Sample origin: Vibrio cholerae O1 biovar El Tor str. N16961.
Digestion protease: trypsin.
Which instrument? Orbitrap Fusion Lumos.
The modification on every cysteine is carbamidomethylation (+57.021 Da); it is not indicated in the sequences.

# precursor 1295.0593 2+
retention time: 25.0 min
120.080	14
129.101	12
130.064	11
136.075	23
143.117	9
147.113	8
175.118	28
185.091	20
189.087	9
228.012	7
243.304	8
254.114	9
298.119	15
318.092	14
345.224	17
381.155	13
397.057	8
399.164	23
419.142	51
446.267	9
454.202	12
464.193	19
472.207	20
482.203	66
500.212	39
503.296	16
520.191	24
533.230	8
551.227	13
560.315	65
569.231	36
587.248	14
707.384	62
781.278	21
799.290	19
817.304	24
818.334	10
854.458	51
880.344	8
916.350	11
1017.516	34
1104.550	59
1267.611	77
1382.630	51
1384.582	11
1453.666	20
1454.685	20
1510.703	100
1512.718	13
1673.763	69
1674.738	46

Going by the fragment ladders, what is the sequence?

Precursor neutral mass is 2588.104 Da (m/z 1295.0593, charge state 2+).

Stepping through the y ions from the C-terminus, beginning from water plus a proton (19.018):
y1 175.118: +156.100 = R
y3 345.224: +170.106 = a gap consistent with A + V, or G + L/I
y4 446.267: +101.043 = T
y5 503.296: +57.029 = G
y6 560.315: +57.019 = G
y7 707.384: +147.069 = F
y8 854.458: +147.074 = F
y9 1017.516: +163.058 = Y
y10 1104.550: +87.034 = S
y11 1267.611: +163.061 = Y
y12 1382.630: +115.019 = D
y13 1453.666: +71.036 = A
y14 1510.703: +57.037 = G
y15 1673.763: +163.060 = Y
Last y ion to MH+: 915.35 = a stretch that the mass alone does not identify

With a proton (1.007) as the starting point, the b ladder from the N-terminus reads:
b? 298.119: +297.112 = a stretch that the mass alone does not identify
b? 399.164: +101.045 = T
b? 500.212: +101.048 = T
b? 587.248: +87.036 = S
b? 817.304: +230.056 = possibly D + D

Between the cleavages of b 817.304 and y 1673.763, by the precursor mass: 99.05 = V

Result: [297.112 Da]TTS[230.056 Da]VYGADYSYFFGGT[170.106 Da]R, incomplete where a mass is shown.

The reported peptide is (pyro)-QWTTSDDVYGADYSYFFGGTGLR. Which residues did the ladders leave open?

Gap 297.112 -> (pyro)-QW (297.111)
Gap 230.056 -> DD (230.054)
Gap 170.106 -> GL (170.106)
Peptide mass: 2588.113 Da (calculated).

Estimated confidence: 0.99
Interpreted peaks:
m/z 175.118: y1
m/z 345.224: y3
m/z 446.267: y4
m/z 503.296: y5
m/z 560.315: y6
m/z 707.384: y7
m/z 854.458: y8
m/z 1017.516: y9
m/z 1104.550: y10
m/z 1267.611: y11
m/z 1382.630: y12
m/z 1453.666: y13
m/z 1510.703: y14
m/z 1673.763: y15
m/z 298.119: b2
m/z 399.164: b3
m/z 500.212: b4
m/z 587.248: b5
m/z 817.304: b7
m/z 381.155: b3-H2O
m/z 482.203: b4-H2O
m/z 569.231: b5-H2O
m/z 799.290: b7-H2O
m/z 189.087: int(TS)
m/z 318.092: int(SDD)
m/z 419.142: int(TSDD)
m/z 120.080: imm. F
m/z 136.075: imm. Y